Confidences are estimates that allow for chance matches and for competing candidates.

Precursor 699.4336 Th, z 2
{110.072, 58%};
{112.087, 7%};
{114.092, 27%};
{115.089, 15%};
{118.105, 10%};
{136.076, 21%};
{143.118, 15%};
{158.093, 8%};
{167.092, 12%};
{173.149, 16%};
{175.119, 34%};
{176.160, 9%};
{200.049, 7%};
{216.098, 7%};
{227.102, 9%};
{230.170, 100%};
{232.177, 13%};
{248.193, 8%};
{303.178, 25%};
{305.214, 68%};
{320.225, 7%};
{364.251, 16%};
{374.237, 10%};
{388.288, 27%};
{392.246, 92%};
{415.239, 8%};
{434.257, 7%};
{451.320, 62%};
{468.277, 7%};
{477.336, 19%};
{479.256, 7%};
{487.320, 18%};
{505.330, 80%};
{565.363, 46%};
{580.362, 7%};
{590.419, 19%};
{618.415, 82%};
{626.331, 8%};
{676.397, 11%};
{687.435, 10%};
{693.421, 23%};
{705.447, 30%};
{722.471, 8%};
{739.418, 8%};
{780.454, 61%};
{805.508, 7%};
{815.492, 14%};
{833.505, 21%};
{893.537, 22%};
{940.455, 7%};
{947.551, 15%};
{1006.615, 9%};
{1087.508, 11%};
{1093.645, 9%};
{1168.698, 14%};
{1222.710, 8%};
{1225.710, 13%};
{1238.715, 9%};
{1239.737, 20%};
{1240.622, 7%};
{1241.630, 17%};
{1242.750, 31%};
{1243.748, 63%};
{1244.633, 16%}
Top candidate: (+304.21)-SLLSQNK(+304.21)
Confidence: high, 99%
Modified residues: a TMTpro tag on the N-terminus and a TMTpro tag on K7
Formula: C49[13C]14H110N12[15N]4O18
Precursor error: -0.6 ppm
Share of listed intensity explained: 50%
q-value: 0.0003
Precursor neutral mass: 1396.853 Da
Ions assigned:
- int SQ, 216.098
- cleaved tag, 305.214
- a1, 364.251
- b1, 392.246
- y1, 451.320
- a2, 477.336
- b2-H2O, 487.320
- b2, 505.330
- y2, 565.363
- a3, 590.419
- b3, 618.415
- y3-NH3, 676.397
- b4-H2O, 687.435
- y3, 693.421
- b4, 705.447
- y4, 780.454
- a5, 805.508
- b5-H2O, 815.492
- b5, 833.505
- y5, 893.537
- b6, 947.551
- y6, 1006.615

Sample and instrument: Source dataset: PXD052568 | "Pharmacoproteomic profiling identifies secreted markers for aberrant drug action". This one is from Homo sapiens. The study profiled the effects of 46 drugs and 8 tool compounds with different levels of liver-injury concern on the secretome of HepaRG hepatocyte-like cells, using TMT-based proteomics. Intracellular thermal proteome profiling was used to link dysregulated mechanisms to extracellular markers. Conditions of this sample: strain: HepaRG. Proteins were proteolysed with trypsin.